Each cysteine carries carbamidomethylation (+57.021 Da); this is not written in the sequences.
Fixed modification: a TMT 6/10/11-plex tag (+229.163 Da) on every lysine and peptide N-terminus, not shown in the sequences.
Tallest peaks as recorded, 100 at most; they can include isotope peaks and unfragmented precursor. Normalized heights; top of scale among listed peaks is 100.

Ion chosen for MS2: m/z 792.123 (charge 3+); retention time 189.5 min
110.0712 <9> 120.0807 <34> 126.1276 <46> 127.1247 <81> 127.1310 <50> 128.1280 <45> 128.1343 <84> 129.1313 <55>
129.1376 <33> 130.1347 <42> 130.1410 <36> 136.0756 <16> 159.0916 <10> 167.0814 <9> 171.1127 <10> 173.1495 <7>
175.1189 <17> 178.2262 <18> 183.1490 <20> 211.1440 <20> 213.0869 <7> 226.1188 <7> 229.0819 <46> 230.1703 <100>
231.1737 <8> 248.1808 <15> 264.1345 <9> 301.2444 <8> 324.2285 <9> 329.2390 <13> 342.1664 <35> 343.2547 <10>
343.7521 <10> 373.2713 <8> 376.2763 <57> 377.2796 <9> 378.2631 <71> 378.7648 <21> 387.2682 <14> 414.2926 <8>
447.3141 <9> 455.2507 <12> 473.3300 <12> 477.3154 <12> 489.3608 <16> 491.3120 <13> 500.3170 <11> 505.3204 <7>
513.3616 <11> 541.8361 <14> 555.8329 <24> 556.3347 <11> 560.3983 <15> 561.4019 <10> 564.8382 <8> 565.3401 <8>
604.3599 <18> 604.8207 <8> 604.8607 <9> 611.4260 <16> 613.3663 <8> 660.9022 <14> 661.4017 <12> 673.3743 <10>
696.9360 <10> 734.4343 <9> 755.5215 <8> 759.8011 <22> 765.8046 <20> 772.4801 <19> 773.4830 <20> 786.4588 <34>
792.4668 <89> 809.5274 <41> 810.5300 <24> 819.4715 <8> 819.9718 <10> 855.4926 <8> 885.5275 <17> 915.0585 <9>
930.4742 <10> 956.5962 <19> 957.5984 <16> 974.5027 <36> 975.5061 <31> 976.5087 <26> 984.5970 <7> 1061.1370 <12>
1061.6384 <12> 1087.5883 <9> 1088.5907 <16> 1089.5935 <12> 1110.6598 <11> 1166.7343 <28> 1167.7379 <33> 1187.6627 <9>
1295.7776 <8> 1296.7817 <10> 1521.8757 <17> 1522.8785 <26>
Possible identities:
* VKS(+79.97)PEEPLFPTPLLLR | 99%
Modified residues: phosphorylation on S3 | Chemical formula: C103[13C]8H183N22[15N]2O30P | Calculated mass: 2373.3479 Da | Cleavages seen: 9 of 15 | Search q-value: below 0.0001 | From protein: [F-actin]-monooxygenase MICAL3 (Mical3, Q8CJ19) | Residues: 1185-1200 | Neutral mass: 2373.347 Da | Order not fixed by the main ion series: P4-E5, P7-L8, P10-T11, P12-L15
Fragment matches: 230.1703 [whole tag], 128.1343 [reporter ion], 127.1247 [reporter ion], 378.2631 [b3-H3PO4(2+)], 129.1313 [reporter ion], 127.1310 [reporter ion], 126.1276 [reporter ion], 128.1280 [reporter ion], 130.1347 [reporter ion], 809.5274 [y7], 130.1410 [reporter ion], 120.0807 [Imm-F], 786.4588 [prec-NH3(3+)], 1167.7379 [y10 M+1], 129.1376 [reporter ion], 1166.7343 [y10], 1522.8785 [y13 M+1], 810.5300 [y7 M+1], 555.8329 [b6-H3PO4(2+)], 378.7648 [b3-H3PO4(2+) M+1], 956.5962 [y8], 604.3599 [b7-H3PO4(2+)], 175.1189 [y1], 1521.8757 [y13], 611.4260 [y5], 957.5984 [y8 M+1], 660.9022 [b8-H3PO4(2+)], 329.2390 [b1], 491.3120 [b5-H3PO4(2+)], 661.4017 [b8-H3PO4(2+) M+1], 556.3347 [b6-H3PO4(2+) M+1], 1110.6598 [b6-H3PO4], 343.7521 [b2(2+)], 1296.7817 [y11 M+1], 604.8607 [b7-H3PO4(2+) M+1], 734.4343 [b9-H3PO4(2+)], 324.2285 [internal-PLL], 231.1737 [whole tag M+1], 301.2444 [a1], 755.5215 [b3-H3PO4], 1295.7776 [y11], 604.8207 [b6(2+)]

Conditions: Sample organism: Mus musculus. Lysis, trypsin digestion, TMT labelling, pooling, Fe-NTA phosphopeptide enrichment; nanoLC C18 180 min gradient on Orbitrap Fusion Lumos, DDA with HCD MS2 in Orbitrap. Sample conditions: strain: mouse embryonic fibroblasts; material: cells; medium: 25 mM glucose medium; extract: Fe-NTA phosphopeptide enrichment; mixed genotypes: IRE1 knockout and IRE1 knockout with IRE1-HA re-expression. The proteins underwent trypsin digestion. The fragmentation method was HCD, and the measurements were made on Orbitrap Fusion Lumos.